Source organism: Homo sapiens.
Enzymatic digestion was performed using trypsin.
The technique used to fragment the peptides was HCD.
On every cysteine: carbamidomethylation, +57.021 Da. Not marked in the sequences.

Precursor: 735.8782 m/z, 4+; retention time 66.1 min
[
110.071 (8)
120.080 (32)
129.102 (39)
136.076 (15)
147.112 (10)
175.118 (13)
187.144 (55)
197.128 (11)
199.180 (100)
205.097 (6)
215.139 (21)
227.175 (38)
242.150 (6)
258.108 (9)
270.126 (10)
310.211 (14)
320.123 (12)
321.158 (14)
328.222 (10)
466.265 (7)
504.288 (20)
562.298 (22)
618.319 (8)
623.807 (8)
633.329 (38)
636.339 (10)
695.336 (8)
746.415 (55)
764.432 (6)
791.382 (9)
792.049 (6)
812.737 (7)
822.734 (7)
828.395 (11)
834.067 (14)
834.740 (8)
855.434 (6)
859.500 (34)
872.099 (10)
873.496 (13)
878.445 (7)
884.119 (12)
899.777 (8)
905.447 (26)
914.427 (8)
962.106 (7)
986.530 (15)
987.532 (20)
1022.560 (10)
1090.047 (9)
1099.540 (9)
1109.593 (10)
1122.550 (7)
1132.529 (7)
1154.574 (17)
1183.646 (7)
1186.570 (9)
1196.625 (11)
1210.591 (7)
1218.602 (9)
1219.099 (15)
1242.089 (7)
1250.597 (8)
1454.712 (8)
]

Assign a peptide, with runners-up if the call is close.
IITLQEEM[+15.9949]ERVKEESSYILESNRK
Est. probability: 0.99

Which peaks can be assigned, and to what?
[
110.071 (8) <unknown>
120.080 (32) <unknown>
129.102 (39) <y1-H2O>
136.076 (15) <Imm-Y>
147.112 (10) <y1>
175.118 (13) <unknown>
187.144 (55) <int IT-CO>
197.128 (11) <int IT-H2O>
199.180 (100) <a2>
205.097 (6) <unknown>
215.139 (21) <int IT>
227.175 (38) <b2>
242.150 (6) <int LQ>
258.108 (9) <int QE>
270.126 (10) <unknown>
310.211 (14) <b3-H2O>
320.123 (12) <unknown>
321.158 (14) <unknown>
328.222 (10) <b3>
466.265 (7) <unknown>
504.288 (20) <y4>
562.298 (22) <unknown>
618.319 (8) <unknown>
623.807 (8) <unknown>
633.329 (38) <y5>
636.339 (10) <unknown>
695.336 (8) <unknown>
746.415 (55) <y6>
764.432 (6) <unknown>
791.382 (9) <y19^3+>
792.049 (6) <unknown>
812.737 (7) <unknown>
822.734 (7) <unknown>
828.395 (11) <unknown>
834.067 (14) <y20^3+>
834.740 (8) <unknown>
855.434 (6) <unknown>
859.500 (34) <y7>
872.099 (10) <unknown>
873.496 (13) <unknown>
878.445 (7) <unknown>
884.119 (12) <unknown>
899.777 (8) <unknown>
905.447 (26) <y22^3+>
914.427 (8) <unknown>
962.106 (7) <unknown>
986.530 (15) <unknown>
987.532 (20) <unknown>
1022.560 (10) <y8>
1090.047 (9) <unknown>
1099.540 (9) <unknown>
1109.593 (10) <y9>
1122.550 (7) <unknown>
1132.529 (7) <unknown>
1154.574 (17) <y19-CH4SO^2+>
1183.646 (7) <unknown>
1186.570 (9) <y19^2+>
1196.625 (11) <y10>
1210.591 (7) <b20-NH3^2+>
1218.602 (9) <y20-CH4SO^2+>
1219.099 (15) <b20^2+>
1242.089 (7) <y20-NH3^2+>
1250.597 (8) <y20^2+>
1454.712 (8) <y12>
]